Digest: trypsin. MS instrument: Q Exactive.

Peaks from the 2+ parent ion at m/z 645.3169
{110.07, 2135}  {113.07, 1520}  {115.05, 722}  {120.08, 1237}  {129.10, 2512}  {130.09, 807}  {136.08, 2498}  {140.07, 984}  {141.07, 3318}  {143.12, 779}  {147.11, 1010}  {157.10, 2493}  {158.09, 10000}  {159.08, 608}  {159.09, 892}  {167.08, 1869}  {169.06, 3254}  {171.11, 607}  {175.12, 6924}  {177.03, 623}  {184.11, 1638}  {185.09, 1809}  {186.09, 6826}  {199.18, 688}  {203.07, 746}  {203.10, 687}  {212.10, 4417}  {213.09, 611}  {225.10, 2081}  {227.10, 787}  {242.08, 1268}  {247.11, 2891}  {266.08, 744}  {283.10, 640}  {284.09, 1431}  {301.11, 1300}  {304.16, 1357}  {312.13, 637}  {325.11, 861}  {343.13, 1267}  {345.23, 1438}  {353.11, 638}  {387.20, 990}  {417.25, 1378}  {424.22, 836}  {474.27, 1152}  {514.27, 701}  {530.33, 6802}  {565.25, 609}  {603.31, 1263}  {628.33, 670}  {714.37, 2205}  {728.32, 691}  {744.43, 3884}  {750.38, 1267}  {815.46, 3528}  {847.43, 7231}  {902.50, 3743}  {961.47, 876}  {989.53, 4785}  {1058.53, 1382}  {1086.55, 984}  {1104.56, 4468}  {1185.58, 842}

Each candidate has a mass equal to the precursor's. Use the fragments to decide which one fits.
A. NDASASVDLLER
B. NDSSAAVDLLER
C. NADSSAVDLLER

Which one? C, NADSSAVDLLER. Counting the matched b and y ions gives 8 for A, 6 for B and 11 for C.

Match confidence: 99%
Annotation: internal SA-18 141.07, internal AV-28 143.12, a2 158.09, internal SA 159.08, b2-17 169.06, internal AV 171.11, y1 175.12, b2 186.09, internal DS 203.07, b3-18 283.10, b3-17 284.09, b3 301.11, y2 304.16, y3 417.25, y4 530.33, y6 744.43, y7 815.46, y8 902.50, y9 989.53, y10-18 1086.55, y10 1104.56